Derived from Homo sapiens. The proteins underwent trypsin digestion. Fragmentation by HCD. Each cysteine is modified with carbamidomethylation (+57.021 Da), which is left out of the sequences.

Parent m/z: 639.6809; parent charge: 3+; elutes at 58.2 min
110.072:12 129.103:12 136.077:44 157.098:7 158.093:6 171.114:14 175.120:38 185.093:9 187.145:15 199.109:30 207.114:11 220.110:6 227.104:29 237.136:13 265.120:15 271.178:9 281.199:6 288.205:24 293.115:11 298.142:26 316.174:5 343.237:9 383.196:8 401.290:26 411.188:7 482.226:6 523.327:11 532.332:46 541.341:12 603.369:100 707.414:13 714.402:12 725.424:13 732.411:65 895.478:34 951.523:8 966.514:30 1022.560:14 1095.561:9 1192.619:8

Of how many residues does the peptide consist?
17 residues long.

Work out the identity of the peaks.
175.120 y1 +R | 288.205 y2 +L | 401.290 y3 +L | 532.332 y4 +M | 603.369 y5 +A | 732.411 y6 +Q[+0.9840] | 895.478 y7 +Y | 966.514 y8 +A | 1095.561 y9 +E | 1192.619 y10 +P | 343.237 b3 +KTL | 541.341 b5 +PT | 725.424 b7 +PS | 951.523 b9 +PE | 1022.560 b10 +A | 158.093 y1-NH3 | 271.178 y2-NH3 | 523.327 b5-H2O | 707.414 b7-H2O | 157.098 internal-PS-CO | 171.114 internal-PT-CO | 185.093 internal-PS | 199.109 internal-PT | 227.104 internal-PE | 265.120 internal-YQ[+0.9840]-CO | 293.115 internal-YQ[+0.9840] | 298.142 internal-PEA | 316.174 internal-AML | 383.196 internal-PTPS | 411.188 internal-PSPE | 482.226 internal-PSPEA | 136.077 Imm-Y

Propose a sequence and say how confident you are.
KTLPTPSPEAYQ[+0.9840]AMLLR
Posterior probability: 99%

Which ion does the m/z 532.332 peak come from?
The signal at m/z 532.332 corresponds to y4, namely the last 4 residues (MLLR), charge 1+.